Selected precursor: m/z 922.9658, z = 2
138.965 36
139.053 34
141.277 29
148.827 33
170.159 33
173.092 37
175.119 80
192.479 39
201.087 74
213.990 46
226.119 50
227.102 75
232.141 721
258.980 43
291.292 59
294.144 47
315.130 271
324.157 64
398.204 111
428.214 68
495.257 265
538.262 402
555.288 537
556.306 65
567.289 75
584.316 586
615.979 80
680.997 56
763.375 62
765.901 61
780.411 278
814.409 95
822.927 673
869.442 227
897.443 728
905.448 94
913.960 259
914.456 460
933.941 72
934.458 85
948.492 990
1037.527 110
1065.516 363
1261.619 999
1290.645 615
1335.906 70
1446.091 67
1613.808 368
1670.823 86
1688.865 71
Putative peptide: AENLRPSEPAPQPPEGR - 0.99
PTMs: none
Molecular formula: C78H125N25O27
Monoisotopic mass: 1843.9177 Da
Error: -0.3 ppm
Backbone bonds with an ion: 8 of 16
Protein match: Phosphatidylinositol polyphosphate 5-phosphatase type IV (INPP5E, Q9NRR6)
Position in protein: 5-21
Protein's organism: Homo sapiens
Neutral mass: 1843.917 Da
Order taken from the database: A1-E2, P6-E8, P9-Q12, P13-E15
Ion assignments: 1261.62 (y12); 948.49 (y9); 897.44 (b8); 232.14 (y2); 822.93 (y15 2+); 1290.65 (b12); 584.32 (b5); 555.29 (y5); 914.46 (precursor-NH3 2+); 538.26 (y5-NH3); 1613.81 (b15); 315.13 (b3); 913.96 (precursor-H2O 2+); 814.41 (y15-NH3 2+); 1670.82 (b16); 175.12 (y1); 227.10 (internal EP); 567.29 (b5-NH3); 201.09 (b2); 428.21 (b4); 324.16 (internal PPE); 763.38 (y7-NH3); 765.90 (y14 2+); 226.12 (internal PQ); 173.09 (a2)

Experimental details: Species of origin: Homo sapiens. enzyme=trypsin. The peptide ions were fragmented by HCD.